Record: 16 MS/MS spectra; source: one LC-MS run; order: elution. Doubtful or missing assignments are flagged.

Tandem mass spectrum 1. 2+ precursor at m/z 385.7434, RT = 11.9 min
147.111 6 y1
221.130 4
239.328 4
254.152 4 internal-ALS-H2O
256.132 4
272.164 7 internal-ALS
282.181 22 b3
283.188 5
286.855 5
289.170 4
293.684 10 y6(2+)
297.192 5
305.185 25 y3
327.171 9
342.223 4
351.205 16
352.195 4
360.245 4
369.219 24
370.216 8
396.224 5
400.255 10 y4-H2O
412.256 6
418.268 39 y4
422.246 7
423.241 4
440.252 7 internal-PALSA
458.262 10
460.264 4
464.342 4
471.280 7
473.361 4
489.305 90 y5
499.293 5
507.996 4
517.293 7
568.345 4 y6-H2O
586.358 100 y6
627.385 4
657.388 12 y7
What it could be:
1) LAPALSAK (very strong, 99%)
Modified residues: none

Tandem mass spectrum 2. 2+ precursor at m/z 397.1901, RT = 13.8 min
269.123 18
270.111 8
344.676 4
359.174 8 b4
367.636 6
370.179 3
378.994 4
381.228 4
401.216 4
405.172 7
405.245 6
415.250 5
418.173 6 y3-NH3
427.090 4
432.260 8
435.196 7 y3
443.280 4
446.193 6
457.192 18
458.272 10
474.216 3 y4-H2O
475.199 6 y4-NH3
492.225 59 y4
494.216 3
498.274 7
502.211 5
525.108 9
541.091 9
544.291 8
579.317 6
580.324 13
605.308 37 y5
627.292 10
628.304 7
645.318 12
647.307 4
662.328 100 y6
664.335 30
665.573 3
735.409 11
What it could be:
1) MGLGMER (very strong, 98%)
Modified residues: none

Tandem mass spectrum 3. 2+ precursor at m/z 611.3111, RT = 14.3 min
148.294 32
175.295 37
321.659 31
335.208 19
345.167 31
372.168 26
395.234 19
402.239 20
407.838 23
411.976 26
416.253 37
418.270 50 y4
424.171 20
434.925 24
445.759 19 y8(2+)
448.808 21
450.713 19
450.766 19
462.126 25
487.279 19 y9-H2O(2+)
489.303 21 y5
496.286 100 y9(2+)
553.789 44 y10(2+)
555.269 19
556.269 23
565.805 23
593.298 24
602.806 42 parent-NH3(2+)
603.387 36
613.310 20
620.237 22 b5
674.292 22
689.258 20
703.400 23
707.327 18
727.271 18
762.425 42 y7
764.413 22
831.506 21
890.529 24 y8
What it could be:
1) DDTKC[Carbamidomethyl]LASIAK (very strong, 99%)
Modified residues: carbamidomethylation on C5

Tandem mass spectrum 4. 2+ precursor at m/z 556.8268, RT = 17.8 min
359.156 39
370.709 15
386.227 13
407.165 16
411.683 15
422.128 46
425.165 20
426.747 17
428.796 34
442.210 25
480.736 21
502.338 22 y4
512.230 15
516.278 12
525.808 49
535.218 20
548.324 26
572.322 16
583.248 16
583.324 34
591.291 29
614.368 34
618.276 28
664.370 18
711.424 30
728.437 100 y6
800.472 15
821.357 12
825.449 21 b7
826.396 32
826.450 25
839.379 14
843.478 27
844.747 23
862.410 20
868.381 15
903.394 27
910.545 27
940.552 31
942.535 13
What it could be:
1) LRDPETLIR (strong, 90%)
Modified residues: none

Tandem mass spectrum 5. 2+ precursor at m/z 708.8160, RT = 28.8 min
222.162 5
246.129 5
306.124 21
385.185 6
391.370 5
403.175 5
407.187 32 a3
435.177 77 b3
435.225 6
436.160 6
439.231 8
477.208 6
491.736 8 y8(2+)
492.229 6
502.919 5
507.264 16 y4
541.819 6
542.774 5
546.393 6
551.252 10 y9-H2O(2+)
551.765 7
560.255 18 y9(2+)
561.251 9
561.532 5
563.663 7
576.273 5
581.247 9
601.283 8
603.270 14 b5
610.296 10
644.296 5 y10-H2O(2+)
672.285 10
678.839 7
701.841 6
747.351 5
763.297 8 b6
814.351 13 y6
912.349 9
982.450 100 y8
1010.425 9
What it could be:
1) [Gln->pyro-Glu]-QWHPAC[Carbamidomethyl]FVC[Carbamidomethyl]TK (very strong, 99%)
Modified residues: cyclisation to pyroglutamate on the N-terminus, carbamidomethylation on C6 and carbamidomethylation on C9

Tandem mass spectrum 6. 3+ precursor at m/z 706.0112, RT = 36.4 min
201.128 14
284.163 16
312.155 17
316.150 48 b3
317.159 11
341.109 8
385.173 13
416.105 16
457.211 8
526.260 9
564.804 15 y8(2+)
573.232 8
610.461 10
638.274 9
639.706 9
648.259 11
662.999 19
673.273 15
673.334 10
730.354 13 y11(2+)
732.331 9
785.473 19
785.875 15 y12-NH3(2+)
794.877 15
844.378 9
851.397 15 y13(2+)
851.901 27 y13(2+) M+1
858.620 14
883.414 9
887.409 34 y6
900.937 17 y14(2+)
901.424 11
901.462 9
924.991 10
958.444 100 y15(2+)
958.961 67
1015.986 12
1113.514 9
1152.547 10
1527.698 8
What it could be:
1) SLDVNQDSELKFSEYWR (strong, 90%)
Modified residues: none

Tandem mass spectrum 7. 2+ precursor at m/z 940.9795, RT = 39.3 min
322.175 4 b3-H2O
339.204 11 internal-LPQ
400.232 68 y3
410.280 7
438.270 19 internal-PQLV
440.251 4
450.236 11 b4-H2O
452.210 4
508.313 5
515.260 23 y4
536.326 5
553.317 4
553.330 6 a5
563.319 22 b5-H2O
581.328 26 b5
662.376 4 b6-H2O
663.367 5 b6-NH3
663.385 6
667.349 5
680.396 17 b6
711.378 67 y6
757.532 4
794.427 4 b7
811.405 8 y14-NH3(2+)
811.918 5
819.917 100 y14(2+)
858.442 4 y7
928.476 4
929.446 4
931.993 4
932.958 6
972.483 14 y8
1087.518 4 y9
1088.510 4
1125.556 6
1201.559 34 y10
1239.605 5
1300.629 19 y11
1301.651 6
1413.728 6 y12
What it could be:
1) ELPQLVNDNFPVDPQR (very strong, 99%)
Modified residues: none

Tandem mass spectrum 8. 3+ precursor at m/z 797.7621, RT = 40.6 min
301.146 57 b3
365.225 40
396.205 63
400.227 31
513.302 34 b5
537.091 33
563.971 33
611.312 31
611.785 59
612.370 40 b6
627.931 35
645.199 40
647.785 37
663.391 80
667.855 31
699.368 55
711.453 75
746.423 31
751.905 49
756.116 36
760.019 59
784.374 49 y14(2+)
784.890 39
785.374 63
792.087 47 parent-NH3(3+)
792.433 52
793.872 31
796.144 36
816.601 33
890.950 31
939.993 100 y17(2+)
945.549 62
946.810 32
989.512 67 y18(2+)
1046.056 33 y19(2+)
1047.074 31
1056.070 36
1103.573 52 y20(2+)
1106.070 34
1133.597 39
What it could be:
1) KGDIVVVLTGWRPGSGFTNTMR (strong, 90%)
Modified residues: none

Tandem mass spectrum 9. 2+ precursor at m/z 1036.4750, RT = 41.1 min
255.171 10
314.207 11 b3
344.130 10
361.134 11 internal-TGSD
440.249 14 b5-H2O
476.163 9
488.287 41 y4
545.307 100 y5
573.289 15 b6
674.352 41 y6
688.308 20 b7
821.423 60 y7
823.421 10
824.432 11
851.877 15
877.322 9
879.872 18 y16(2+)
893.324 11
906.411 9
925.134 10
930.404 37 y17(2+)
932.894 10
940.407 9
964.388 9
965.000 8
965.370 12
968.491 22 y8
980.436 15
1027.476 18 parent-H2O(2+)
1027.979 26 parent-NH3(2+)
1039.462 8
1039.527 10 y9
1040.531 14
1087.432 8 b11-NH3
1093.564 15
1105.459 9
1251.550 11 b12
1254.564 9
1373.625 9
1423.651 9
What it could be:
1) LVTGSDDNC[Carbamidomethyl]AAFFEGPPFK (very strong, 99%)
Modified residues: carbamidomethylation on C9

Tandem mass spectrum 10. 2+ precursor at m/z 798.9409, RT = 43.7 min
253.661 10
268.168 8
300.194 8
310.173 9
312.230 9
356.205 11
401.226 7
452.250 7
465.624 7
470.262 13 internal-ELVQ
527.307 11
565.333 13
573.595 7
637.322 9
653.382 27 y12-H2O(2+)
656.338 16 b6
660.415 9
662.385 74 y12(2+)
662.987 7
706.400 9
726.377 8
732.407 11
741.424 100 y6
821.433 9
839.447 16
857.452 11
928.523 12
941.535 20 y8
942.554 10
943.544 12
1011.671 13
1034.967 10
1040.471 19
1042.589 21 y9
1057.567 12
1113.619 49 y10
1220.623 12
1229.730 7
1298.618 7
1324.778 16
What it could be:
1) WSPIATSLPELVQR (strong, 90%)
Modified residues: none

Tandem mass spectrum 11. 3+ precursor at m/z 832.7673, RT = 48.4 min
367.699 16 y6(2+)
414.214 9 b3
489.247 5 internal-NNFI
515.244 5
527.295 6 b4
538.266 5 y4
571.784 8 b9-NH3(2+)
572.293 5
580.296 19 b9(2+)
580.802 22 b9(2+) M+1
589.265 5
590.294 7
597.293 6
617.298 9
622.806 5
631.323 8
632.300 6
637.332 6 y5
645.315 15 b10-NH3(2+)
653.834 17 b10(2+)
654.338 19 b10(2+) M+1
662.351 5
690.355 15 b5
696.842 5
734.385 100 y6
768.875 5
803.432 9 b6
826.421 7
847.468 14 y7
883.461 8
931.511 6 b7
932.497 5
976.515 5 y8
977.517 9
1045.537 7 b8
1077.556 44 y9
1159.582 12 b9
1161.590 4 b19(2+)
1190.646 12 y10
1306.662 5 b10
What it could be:
1) IHYLYLQNNFITELPVESFR (very strong, 99%)
Modified residues: none

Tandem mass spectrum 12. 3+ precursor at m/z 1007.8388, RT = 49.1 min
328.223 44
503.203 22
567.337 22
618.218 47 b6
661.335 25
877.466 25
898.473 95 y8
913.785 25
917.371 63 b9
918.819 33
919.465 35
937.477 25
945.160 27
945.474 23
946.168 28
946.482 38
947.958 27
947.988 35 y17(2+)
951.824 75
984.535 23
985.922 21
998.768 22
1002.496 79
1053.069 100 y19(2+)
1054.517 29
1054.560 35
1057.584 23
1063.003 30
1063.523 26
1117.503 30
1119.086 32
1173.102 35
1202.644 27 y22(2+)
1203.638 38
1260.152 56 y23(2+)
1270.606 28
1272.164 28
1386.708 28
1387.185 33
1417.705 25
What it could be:
1) GMADQDGLEPIIDKPLDDSLPLEMVGPR (weak, 60%)

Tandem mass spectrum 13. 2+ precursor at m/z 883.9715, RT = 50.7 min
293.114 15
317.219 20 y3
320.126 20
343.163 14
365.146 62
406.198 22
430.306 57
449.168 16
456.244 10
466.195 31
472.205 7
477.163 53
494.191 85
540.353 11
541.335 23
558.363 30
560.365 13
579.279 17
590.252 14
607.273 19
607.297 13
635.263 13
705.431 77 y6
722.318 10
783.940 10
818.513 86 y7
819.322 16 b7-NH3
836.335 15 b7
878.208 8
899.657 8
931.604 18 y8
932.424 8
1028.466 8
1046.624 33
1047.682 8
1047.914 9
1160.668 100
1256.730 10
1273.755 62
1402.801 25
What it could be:
1) M[Oxidation]MTRENGILQLFVAK (moderate, 75%)
2) MM[Oxidation]TRENGILQLFVAK (very weak, 15%)
The doubt is over which residue is modified.

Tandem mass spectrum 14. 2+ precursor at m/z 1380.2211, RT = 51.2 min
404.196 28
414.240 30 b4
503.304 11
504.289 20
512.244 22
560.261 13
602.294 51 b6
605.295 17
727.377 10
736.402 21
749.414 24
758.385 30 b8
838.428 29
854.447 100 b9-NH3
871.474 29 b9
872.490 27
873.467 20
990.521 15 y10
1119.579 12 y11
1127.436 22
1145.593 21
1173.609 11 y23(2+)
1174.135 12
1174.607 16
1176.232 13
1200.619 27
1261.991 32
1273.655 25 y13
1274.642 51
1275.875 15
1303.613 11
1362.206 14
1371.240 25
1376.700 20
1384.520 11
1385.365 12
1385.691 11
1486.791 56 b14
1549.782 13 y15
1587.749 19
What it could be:
1) SNLVGMGVIPLEYLPGESADTLGLTGR (strong, 90%)
Modified residues: none

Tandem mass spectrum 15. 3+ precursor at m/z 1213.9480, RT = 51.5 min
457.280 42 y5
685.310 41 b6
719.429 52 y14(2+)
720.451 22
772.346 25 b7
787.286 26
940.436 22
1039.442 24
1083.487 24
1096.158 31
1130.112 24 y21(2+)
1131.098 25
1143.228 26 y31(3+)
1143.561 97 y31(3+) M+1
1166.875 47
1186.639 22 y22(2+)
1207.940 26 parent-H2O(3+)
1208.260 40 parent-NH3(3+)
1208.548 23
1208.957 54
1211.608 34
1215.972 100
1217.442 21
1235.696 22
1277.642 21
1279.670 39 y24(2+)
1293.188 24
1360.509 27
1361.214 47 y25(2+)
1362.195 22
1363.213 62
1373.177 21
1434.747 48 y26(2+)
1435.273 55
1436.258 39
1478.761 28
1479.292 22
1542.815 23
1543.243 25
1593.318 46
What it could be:
1) IVNDDQSFYADIYMEDGLIKQIGDNLIVPGGVK (strong, 90%)
Modified residues: none

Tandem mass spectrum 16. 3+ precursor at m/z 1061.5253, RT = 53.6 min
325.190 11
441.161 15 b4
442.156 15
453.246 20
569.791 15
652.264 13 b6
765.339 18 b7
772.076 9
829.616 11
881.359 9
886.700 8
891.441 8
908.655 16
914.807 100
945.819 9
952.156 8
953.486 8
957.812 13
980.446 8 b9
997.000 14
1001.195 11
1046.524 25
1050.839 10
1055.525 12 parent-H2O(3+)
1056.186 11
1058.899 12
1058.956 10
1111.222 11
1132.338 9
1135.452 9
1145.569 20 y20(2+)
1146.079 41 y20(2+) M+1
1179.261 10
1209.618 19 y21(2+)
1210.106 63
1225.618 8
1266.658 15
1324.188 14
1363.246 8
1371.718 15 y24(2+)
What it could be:
1) [Gln->pyro-Glu]-QAEEPNLQSLVSQYFQTVADYGKDLVEK (weak, 60%)

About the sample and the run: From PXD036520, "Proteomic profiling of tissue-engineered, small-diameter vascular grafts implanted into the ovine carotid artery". Sample organism: Ovis aries. Proteomic profiling of biodegradable small-diameter tissue-engineered vascular grafts explanted from the sheep carotid artery after long-term implantation, to find molecular signatures of graft remodelling or failure. Grafts are compared with intact contralateral carotid arteries from the same animals. The sample was digested using trypsin. MS/MS acquired on timsTOF Pro.